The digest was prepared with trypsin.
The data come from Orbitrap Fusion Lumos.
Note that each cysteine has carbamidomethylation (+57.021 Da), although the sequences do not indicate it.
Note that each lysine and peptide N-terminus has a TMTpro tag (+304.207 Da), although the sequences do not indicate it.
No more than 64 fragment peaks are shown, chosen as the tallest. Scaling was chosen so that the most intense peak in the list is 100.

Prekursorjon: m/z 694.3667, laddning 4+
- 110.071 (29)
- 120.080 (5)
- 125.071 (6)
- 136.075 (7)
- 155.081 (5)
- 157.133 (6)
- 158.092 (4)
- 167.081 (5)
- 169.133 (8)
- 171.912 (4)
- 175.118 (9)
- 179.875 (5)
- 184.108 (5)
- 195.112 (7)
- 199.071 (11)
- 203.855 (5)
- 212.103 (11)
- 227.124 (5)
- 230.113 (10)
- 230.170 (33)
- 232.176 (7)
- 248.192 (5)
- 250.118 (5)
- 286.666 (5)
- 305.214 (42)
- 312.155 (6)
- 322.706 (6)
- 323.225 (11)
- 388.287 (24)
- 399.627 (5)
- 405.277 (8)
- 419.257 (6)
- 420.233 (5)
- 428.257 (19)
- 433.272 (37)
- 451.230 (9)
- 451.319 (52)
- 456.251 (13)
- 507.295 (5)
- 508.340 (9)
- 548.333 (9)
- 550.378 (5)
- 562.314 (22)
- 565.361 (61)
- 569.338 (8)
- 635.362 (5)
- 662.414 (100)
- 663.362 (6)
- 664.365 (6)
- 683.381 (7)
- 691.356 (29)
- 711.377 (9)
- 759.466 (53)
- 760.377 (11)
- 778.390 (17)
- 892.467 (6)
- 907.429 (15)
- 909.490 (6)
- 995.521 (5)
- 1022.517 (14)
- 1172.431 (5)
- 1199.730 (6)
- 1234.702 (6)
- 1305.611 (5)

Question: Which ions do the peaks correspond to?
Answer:
* 184.108 = internal NP-CO
* 195.112 = internal PP
* 212.103 = internal NP
* 305.214 = whole tag
* 312.155 = internal PVD
* 405.277 = a1
* 433.272 = b1
* 451.319 = y1
* 548.333 = y2-NH3
* 562.314 = b2
* 565.361 = y2
* 662.414 = y3
* 663.362 = a3
* 691.356 = b3
* 759.466 = y4
* 760.377 = b4-H2O
* 778.390 = b4
* 907.429 = b5
* 1305.611 = b9

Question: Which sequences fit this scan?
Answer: QEESESPVDRPLTENPPNK
Posterior probability: 0.99
Runners-up: -

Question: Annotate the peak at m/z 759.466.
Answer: The peak at m/z 759.466 is y4: the last 4 residues (PPNK), charge 1+.

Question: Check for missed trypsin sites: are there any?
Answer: No.

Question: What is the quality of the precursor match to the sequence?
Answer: The calculated m/z is 694.3668, so the error is -0.1 ppm.

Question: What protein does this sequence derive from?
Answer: SRSF protein kinase 1 (Srpk1, O70551), residues 306 to 324.